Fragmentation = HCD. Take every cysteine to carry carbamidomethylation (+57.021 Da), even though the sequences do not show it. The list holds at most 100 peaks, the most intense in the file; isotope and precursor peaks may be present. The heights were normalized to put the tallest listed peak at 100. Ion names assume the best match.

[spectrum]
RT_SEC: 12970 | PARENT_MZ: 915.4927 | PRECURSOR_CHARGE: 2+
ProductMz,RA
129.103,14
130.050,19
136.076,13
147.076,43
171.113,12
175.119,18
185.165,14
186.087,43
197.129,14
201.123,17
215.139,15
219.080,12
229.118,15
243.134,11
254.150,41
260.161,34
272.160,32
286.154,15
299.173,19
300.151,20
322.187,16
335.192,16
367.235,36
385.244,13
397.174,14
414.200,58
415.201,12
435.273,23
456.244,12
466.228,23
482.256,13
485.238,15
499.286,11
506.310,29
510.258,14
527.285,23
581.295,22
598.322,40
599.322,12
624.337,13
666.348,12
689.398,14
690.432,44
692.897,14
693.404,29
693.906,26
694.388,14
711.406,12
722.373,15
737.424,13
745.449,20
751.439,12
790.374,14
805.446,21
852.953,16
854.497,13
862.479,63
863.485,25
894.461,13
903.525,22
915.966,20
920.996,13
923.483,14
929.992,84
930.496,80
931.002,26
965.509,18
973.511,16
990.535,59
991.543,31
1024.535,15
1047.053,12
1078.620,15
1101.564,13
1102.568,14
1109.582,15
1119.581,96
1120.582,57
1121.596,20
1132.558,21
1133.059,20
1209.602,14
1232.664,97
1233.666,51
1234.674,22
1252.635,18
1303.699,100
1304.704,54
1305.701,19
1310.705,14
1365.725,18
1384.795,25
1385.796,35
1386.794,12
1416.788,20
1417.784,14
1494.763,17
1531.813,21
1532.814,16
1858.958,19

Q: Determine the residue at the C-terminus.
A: The residue is arginine (R).

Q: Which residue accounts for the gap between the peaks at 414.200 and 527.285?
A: The peaks are 113.085 apart, matching leucine or isoleucine (L/I) with residue mass 113.084.

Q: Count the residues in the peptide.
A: 17 residues long.

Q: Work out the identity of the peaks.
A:
- y1, 175.119
- y2, 322.187
- y3, 435.273
- y4, 506.310
- y6, 690.432
- y8, 862.479
- y9, 990.535
- y10, 1119.581
- y11, 1232.664
- y12, 1303.699
- y13, 1416.788
- y14, 1531.813
- b2, 186.087
- b3, 299.173
- b4, 414.200
- b5, 527.285
- b6, 598.322
- b7, 711.406
- y9-NH3, 973.511
- y10-H2O, 1101.564
- y10-NH3, 1102.568
- b4-NH3, 397.174
- b5-NH3, 510.258
- b6-NH3, 581.295
- a5, 499.286
- internal-ID-CO, 201.123
- internal-LE-CO, 215.139
- internal-ID, 229.118
- internal-LE, 243.134
- internal-NIDL, 456.244
- b4 M+1, 415.201
- b6 M+1, 599.322
- y8 M+1, 863.485
- y9 M+1, 991.543
- y10 M+1, 1120.582
- y11 M+1, 1233.666
- y11 M+2, 1234.674
- y12 M+1, 1304.704
- y12 M+2, 1305.701
- y13 M+1, 1417.784
- y14 M+1, 1532.814

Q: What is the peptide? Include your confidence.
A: ANIDLALEQGDALALFR
Reliability: 0.99
Probable co-eluting peptide: GLTLVCSSAPGPLELDLTGDLESFKK (3+), giving b2 171.113, b3 272.160, b4 385.244, y6 751.439, y8 923.483, y9 1024.535, y11 1252.635, y12 1365.725, y13 1494.763